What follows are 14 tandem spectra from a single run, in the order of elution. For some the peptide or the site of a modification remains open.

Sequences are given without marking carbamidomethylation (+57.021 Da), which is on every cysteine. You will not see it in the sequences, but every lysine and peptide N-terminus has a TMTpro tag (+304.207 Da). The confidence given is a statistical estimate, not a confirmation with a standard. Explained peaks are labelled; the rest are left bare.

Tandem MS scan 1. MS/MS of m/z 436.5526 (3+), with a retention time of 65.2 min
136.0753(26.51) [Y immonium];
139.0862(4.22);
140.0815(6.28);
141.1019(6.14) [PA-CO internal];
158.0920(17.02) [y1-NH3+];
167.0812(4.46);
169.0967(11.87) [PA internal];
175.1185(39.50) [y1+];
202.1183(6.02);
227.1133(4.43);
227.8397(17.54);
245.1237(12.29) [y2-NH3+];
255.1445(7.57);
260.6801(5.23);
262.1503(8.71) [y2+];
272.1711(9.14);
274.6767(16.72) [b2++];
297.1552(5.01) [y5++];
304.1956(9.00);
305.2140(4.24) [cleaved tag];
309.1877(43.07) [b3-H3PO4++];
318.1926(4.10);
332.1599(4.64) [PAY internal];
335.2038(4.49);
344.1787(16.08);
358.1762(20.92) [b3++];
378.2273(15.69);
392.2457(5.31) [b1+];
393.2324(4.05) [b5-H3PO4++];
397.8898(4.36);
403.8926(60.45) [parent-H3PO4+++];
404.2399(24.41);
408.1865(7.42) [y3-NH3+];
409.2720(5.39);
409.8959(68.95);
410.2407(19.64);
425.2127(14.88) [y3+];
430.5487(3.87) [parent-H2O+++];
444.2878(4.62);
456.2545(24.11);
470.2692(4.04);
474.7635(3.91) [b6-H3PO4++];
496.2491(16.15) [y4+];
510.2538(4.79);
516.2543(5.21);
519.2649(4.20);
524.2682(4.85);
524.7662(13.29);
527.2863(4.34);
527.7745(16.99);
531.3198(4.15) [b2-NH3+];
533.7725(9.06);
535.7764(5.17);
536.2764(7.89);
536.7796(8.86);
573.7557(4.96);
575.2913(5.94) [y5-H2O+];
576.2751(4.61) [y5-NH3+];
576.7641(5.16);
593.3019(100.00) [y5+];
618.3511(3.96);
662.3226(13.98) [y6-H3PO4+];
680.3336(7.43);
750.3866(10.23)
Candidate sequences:
- SRS[Phospho]PAYSR | very high
Elemental formula: C46[13C]7H88N15[15N]2O19P; Precursor mass error: +0.3 ppm

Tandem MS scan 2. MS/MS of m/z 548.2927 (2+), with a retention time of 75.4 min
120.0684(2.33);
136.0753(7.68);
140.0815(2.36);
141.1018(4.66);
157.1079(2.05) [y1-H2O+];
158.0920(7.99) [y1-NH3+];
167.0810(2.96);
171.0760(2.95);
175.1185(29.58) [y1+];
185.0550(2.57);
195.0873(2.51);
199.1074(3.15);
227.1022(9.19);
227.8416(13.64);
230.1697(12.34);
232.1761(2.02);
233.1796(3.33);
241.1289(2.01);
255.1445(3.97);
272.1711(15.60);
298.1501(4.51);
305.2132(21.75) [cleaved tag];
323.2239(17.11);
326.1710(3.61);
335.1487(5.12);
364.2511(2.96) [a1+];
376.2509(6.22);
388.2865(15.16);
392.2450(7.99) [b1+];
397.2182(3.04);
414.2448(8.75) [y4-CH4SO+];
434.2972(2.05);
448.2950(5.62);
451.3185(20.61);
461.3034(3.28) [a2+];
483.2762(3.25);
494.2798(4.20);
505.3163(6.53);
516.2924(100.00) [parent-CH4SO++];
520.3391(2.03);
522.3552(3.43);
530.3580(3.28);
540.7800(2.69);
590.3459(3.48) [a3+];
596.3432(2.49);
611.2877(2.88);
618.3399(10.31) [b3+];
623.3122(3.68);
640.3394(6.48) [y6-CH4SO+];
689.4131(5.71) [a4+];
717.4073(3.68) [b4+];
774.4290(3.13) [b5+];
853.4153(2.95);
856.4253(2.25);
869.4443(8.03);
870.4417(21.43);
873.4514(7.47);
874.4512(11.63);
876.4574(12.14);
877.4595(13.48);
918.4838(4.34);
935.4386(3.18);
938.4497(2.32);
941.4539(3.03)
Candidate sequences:
- SPEVGM[Oxidation]R | high
Elemental formula: C39[13C]7H79N11[15N]2O15S; Precursor mass error: -0.6 ppm

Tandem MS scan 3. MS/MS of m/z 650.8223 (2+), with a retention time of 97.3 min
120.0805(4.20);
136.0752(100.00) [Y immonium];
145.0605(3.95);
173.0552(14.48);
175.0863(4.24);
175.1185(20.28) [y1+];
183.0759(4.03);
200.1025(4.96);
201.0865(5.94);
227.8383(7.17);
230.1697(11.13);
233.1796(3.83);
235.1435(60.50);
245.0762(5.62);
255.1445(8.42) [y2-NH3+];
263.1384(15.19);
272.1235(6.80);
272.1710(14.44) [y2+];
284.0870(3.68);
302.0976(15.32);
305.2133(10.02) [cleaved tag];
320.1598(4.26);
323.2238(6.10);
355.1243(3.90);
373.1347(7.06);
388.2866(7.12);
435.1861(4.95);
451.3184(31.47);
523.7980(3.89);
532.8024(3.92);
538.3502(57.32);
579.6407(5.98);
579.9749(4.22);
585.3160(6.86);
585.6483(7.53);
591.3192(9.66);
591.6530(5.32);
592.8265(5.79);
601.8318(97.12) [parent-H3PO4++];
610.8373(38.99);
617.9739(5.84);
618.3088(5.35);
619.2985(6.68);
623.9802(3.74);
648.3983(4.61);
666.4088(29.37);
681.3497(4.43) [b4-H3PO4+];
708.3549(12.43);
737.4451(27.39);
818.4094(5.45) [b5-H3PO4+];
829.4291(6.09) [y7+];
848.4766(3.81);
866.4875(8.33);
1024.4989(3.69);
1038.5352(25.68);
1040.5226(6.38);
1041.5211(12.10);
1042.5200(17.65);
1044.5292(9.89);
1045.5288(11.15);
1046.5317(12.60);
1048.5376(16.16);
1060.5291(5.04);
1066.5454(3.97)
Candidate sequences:
- S[Phospho]GYSHLPR | high
Elemental formula: C48[13C]7H87N14[15N]2O18P; Precursor mass error: +0.2 ppm

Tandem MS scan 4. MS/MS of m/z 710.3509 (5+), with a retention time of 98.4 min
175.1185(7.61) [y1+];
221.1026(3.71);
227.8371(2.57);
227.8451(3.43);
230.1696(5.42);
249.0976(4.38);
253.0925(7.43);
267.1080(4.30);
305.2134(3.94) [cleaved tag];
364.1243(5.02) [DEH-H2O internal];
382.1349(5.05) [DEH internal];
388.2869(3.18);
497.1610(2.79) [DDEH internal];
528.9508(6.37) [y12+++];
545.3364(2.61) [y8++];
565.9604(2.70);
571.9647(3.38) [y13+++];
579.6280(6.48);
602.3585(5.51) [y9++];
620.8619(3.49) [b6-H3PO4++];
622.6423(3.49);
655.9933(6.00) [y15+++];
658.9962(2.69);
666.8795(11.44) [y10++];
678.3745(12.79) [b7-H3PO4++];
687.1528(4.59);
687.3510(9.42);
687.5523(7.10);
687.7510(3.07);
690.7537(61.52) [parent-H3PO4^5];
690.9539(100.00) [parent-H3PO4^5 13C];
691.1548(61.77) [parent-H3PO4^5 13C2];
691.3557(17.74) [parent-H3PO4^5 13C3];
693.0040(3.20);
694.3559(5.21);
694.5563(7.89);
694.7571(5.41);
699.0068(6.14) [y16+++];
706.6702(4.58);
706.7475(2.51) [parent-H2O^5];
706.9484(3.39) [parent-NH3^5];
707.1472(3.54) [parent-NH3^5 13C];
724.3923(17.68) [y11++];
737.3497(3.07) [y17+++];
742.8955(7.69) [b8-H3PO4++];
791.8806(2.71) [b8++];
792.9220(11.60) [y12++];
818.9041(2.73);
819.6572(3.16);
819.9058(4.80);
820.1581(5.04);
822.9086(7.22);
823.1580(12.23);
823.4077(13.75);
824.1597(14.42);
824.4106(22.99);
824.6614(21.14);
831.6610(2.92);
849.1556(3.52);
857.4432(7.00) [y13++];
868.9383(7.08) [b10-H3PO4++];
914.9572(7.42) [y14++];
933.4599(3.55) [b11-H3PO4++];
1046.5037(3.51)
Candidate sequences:
- TKFAS[Phospho]DDEHDEHDENGATGPVKR | moderate
- T[Phospho]KFASDDEHDEHDENGATGPVKR | very low
Too few site-determining ions to place the modification firmly.

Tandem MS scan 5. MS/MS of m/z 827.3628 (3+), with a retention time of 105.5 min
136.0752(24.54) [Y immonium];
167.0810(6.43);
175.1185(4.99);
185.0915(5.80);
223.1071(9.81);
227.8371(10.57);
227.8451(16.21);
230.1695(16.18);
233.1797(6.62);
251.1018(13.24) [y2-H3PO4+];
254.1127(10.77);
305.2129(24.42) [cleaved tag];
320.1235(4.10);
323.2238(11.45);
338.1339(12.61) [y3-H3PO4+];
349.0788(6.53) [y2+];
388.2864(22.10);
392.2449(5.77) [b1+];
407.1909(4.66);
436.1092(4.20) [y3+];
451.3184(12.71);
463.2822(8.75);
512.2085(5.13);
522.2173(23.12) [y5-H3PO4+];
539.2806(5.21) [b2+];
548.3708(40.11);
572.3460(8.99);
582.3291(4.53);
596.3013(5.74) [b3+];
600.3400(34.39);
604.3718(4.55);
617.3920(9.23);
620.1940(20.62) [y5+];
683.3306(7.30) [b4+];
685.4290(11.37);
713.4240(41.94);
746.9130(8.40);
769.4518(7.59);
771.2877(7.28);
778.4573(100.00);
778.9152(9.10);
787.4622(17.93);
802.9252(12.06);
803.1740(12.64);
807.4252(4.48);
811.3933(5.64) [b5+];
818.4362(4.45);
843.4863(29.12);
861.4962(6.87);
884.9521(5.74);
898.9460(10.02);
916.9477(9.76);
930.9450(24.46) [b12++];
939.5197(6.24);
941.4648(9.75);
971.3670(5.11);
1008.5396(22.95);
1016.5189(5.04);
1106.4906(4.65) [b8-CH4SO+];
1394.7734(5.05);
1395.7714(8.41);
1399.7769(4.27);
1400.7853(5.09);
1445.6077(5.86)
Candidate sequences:
- SM[Oxidation]GSQEDDSGNKPSSYS[Phospho] | low
- SM[Oxidation]GSQEDDSGNKPSS[Phospho]YS | very low
- SM[Oxidation]GSQEDDSGNKPS[Phospho]SYS | very low
Too few site-determining ions to place the modification firmly.

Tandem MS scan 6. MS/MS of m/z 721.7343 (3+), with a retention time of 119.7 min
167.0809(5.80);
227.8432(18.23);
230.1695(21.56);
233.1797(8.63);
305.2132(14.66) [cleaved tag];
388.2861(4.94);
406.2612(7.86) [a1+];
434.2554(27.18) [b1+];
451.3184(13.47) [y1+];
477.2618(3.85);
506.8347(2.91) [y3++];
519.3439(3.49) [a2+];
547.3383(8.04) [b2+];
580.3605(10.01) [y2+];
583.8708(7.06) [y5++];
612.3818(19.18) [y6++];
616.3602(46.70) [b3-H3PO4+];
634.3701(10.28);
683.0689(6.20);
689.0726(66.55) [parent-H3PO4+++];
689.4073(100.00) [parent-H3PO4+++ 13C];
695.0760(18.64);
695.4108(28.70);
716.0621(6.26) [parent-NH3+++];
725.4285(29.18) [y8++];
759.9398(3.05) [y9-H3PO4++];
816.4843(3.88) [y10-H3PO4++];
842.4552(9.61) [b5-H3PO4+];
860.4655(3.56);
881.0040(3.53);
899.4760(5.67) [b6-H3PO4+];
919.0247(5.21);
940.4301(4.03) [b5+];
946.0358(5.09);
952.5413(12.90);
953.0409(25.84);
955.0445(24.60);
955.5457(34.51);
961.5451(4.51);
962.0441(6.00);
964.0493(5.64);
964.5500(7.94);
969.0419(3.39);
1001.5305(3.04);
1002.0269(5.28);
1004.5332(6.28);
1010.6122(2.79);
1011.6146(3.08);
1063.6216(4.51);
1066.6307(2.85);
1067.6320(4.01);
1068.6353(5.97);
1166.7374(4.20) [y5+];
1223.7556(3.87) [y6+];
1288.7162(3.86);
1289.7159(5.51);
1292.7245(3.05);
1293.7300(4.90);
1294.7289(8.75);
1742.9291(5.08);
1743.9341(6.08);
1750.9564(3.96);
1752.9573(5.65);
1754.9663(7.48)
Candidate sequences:
- ELS[Phospho]PEGPGKEK | very high
Elemental formula: C74[13C]21H159N16[15N]6O31P; Precursor mass error: +0.2 ppm

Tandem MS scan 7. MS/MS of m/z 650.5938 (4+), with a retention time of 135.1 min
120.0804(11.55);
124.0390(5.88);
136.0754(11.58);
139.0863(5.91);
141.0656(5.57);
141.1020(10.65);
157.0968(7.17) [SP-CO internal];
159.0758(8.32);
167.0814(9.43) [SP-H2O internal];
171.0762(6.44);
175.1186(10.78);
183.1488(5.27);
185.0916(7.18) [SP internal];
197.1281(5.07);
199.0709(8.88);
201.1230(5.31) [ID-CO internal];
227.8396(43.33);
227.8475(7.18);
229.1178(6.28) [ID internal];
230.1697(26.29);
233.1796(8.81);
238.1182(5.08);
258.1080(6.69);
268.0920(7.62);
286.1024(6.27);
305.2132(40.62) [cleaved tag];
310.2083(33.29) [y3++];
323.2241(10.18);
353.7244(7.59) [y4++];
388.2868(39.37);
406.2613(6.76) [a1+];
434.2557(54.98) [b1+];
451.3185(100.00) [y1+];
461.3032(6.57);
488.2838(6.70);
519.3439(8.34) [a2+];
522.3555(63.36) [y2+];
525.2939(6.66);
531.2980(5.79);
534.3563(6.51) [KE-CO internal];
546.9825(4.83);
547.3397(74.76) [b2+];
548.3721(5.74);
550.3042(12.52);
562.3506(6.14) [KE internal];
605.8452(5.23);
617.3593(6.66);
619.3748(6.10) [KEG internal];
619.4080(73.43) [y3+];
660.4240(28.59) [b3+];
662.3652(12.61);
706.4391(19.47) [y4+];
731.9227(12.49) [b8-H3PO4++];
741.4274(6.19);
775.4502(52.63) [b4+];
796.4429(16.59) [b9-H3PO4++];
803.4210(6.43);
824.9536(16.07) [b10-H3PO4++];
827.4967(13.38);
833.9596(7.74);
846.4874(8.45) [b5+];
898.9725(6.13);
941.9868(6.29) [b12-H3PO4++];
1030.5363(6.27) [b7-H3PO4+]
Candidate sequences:
- EIIDAS[Phospho]DKEGM[Oxidation]SPAK | very high
Elemental formula: C90[13C]21H187N20[15N]6O39PS; Precursor mass error: +1.0 ppm

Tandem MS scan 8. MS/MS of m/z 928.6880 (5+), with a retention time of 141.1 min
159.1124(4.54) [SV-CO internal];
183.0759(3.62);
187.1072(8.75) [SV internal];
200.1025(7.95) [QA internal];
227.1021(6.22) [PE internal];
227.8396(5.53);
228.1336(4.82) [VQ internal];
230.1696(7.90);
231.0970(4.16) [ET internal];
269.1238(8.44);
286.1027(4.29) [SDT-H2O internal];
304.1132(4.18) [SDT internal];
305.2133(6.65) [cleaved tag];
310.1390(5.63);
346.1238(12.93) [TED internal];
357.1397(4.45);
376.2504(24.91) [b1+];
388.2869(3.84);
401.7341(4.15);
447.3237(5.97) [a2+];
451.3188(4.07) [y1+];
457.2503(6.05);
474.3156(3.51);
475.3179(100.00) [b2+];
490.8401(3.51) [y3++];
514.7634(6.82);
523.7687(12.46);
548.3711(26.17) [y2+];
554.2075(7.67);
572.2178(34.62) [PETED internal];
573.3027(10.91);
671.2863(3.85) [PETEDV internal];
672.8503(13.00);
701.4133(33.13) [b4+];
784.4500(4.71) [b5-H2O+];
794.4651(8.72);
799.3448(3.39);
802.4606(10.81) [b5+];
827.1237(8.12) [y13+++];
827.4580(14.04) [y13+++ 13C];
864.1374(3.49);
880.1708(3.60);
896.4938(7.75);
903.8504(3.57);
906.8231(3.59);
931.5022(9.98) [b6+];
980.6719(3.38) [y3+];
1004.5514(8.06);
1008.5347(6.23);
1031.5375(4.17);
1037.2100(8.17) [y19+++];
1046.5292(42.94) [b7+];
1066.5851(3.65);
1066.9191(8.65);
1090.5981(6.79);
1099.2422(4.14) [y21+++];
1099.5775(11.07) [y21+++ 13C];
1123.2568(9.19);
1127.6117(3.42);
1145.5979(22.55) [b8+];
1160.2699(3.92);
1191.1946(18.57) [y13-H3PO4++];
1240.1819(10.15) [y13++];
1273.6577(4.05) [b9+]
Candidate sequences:
- AVPETEDVQASVSDTAQQPS[Phospho]EEQSKSLEKPK | very low
- AVPETEDVQASVSDTAQQPSEEQSKS[Phospho]LEKPK | very low
- AVPETEDVQASVSDTAQQPSEEQS[Phospho]KSLEKPK | very low
Too few site-determining ions to place the modification firmly.

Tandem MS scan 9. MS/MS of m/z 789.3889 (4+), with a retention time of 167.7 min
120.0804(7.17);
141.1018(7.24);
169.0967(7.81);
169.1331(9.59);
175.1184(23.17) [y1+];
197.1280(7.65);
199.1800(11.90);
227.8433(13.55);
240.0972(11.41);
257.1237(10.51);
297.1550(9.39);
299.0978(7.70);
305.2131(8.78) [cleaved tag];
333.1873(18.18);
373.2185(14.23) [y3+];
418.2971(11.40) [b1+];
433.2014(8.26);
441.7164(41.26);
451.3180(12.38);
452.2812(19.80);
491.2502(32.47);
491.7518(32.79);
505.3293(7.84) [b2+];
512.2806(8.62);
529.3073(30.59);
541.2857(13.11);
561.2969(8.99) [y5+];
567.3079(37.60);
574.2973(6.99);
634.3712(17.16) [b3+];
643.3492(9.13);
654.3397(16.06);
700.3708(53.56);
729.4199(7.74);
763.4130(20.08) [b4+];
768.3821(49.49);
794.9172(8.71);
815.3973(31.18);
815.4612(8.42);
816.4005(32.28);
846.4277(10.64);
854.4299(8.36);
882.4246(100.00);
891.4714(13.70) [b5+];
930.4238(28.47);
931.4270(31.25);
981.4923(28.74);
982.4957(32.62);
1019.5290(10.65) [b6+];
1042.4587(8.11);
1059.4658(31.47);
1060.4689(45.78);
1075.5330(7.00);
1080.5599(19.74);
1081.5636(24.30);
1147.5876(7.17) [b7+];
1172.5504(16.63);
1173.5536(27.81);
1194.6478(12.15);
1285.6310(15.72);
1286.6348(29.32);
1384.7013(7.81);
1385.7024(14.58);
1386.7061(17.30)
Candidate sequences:
- ISEEQQQLQQALAPAQAS[Phospho]SNSSTPTR | low
- ISEEQQQLQQALAPAQASS[Phospho]NSSTPTR | very low
- ISEEQQQLQQALAPAQASSNS[Phospho]STPTR | very low
Too few site-determining ions to place the modification firmly.

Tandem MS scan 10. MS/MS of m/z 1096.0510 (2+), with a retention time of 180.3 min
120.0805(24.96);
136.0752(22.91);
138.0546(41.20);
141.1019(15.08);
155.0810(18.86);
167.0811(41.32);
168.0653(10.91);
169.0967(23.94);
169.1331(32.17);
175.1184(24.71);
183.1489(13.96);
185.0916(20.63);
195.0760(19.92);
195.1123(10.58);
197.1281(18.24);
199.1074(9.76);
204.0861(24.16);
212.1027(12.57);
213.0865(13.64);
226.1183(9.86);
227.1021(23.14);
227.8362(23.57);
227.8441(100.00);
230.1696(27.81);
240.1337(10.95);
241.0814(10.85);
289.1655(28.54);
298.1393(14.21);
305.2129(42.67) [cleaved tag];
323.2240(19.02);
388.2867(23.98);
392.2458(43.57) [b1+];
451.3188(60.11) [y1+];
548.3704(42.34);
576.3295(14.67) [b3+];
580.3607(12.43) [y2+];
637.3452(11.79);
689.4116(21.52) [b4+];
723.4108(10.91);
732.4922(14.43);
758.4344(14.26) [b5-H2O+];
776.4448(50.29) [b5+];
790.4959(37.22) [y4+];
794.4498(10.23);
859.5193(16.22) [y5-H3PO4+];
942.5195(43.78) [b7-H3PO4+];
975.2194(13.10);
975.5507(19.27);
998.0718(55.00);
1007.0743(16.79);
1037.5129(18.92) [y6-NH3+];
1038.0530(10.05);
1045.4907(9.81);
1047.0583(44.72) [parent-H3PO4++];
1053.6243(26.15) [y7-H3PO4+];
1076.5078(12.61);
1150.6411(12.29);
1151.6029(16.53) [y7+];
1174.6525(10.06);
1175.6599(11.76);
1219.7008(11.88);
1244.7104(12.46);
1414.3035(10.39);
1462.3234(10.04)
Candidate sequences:
- SPSLSPS[Phospho]PPS[Phospho]PLEK | very high
Elemental formula: C79[13C]14H155N17[15N]4O34P2; Precursor mass error: +0.1 ppm

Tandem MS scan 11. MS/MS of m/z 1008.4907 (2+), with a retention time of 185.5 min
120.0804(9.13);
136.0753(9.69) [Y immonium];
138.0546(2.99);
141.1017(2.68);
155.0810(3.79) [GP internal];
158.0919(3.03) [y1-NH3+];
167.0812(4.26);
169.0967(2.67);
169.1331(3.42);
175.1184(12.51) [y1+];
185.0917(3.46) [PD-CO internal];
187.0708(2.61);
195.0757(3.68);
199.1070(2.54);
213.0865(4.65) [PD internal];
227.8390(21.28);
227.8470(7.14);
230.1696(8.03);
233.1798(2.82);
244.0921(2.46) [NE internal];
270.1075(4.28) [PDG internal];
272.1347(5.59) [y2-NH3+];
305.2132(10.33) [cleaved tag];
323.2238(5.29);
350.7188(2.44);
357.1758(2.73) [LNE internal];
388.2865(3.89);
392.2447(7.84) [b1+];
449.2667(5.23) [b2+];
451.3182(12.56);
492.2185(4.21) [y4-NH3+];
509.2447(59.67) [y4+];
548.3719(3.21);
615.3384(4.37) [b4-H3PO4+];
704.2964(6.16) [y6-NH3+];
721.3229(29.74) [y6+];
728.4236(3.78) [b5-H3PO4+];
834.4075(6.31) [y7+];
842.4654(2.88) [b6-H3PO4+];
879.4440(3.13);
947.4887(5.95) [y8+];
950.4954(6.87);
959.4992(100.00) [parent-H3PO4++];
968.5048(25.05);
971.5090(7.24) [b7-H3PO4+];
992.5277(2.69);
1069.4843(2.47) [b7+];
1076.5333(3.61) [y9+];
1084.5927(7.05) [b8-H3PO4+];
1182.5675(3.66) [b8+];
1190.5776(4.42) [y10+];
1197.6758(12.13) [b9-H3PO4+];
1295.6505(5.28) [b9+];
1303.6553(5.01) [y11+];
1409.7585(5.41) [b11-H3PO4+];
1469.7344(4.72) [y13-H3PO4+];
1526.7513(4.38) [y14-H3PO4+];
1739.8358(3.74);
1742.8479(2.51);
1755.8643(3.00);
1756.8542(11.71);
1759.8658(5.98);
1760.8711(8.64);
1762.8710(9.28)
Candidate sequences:
- SGPS[Phospho]LNELIPDGYNR | very high
Elemental formula: C78[13C]7H136N21[15N]2O31P; Precursor mass error: -0.9 ppm

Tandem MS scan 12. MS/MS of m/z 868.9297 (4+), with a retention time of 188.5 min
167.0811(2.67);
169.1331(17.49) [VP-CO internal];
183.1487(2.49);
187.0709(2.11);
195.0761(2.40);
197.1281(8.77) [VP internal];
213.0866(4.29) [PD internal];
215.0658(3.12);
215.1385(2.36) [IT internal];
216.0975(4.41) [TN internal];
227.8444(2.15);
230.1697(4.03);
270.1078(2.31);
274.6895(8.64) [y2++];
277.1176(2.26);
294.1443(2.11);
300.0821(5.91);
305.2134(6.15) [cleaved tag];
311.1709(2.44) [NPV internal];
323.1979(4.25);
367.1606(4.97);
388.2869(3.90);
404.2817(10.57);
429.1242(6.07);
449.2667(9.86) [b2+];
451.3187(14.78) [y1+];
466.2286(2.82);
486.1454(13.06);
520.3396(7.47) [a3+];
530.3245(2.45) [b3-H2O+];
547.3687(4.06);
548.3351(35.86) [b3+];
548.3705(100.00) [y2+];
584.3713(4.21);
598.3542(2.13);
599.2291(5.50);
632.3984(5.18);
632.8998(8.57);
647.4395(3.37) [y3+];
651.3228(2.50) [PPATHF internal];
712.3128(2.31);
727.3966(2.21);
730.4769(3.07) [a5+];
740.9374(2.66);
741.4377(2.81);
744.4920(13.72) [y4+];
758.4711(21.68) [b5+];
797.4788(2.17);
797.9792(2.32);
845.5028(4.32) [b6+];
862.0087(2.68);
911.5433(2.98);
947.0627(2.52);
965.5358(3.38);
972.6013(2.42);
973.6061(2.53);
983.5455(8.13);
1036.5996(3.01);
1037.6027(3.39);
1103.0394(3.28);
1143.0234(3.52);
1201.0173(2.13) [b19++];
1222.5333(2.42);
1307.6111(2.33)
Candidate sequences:
- GSVPLSS[Phospho]S[Phospho]PPATHFPDETEITNPVPK | low
- GSVPLSSS[Phospho]PPAT[Phospho]HFPDETEITNPVPK | very low
- GSVPLSSS[Phospho]PPATHFPDET[Phospho]EITNPVPK | very low
- GSVPLSSS[Phospho]PPATHFPDETEIT[Phospho]NPVPK | very low
Too few site-determining ions to place the modification firmly.

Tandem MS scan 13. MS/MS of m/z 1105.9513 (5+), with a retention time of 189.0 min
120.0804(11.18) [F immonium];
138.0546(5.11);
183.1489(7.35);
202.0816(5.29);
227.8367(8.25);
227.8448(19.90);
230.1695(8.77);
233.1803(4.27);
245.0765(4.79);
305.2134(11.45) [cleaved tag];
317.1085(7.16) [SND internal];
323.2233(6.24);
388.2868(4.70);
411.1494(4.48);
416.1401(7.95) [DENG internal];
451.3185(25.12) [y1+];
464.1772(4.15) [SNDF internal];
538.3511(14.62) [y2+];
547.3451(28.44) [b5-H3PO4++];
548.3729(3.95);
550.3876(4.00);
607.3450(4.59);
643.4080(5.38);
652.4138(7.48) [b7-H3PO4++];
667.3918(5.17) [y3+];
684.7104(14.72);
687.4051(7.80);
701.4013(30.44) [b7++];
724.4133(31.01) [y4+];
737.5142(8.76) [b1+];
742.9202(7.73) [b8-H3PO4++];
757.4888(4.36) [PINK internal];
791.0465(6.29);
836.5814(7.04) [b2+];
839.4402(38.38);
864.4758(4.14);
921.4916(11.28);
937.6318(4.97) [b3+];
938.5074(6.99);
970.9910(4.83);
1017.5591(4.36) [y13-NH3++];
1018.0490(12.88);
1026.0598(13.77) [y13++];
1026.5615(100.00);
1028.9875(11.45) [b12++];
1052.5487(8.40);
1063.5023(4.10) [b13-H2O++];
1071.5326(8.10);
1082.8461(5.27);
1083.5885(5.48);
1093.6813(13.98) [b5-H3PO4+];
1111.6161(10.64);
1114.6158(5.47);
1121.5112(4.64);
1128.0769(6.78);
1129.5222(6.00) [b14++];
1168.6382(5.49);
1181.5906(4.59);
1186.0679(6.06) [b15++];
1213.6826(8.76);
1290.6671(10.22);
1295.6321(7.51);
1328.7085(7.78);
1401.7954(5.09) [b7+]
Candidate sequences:
- KVTSS[Phospho]PIT[Phospho]SEEESNLSNDFIDENGLPINKNENVNGESK | low
- KVTSS[Phospho]PITS[Phospho]EEESNLSNDFIDENGLPINKNENVNGESK | very low
- KVTS[Phospho]SPIT[Phospho]SEEESNLSNDFIDENGLPINKNENVNGESK | very low
Too few site-determining ions to place the modification firmly.

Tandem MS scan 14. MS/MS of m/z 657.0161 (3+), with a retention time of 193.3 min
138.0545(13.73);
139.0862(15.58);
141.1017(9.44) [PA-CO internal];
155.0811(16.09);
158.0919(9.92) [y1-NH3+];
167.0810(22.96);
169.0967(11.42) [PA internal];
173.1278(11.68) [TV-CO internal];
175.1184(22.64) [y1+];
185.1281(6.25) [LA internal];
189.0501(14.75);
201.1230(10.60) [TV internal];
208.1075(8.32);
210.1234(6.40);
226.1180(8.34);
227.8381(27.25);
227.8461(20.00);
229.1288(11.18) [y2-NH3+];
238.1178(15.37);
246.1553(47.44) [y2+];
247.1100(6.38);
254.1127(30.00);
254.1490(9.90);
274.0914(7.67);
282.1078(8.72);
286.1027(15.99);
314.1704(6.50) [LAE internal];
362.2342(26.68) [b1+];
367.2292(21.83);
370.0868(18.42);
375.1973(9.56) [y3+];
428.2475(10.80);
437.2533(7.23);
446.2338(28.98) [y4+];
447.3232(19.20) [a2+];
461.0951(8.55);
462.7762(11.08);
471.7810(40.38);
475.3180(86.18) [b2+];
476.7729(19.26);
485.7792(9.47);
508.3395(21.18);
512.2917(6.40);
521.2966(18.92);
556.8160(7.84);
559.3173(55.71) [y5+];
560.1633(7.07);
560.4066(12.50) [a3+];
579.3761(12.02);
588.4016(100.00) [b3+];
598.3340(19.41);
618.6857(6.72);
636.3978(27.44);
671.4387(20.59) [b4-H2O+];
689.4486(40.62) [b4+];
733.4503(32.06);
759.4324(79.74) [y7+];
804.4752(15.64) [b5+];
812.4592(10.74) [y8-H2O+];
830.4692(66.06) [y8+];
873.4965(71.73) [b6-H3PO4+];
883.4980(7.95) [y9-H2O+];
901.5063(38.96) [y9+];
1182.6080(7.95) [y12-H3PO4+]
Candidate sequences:
- GLLTDS[Phospho]PAATVLAEAR | very high
Elemental formula: C76[13C]7H143N20[15N]2O30P; Precursor mass error: +0.6 ppm

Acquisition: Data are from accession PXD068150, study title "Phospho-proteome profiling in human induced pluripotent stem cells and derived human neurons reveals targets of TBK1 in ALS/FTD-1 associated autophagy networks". The sample was sourced from Homo sapiens. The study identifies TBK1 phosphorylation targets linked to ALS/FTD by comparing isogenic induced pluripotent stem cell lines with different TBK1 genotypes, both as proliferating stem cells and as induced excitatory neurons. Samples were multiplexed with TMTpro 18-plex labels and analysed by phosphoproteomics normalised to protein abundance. Sample conditions: method: TMTpro 18-plex, Orbitrap HCD MS2. Digestion of the proteins employed trypsin. Peptide fragmentation: HCD.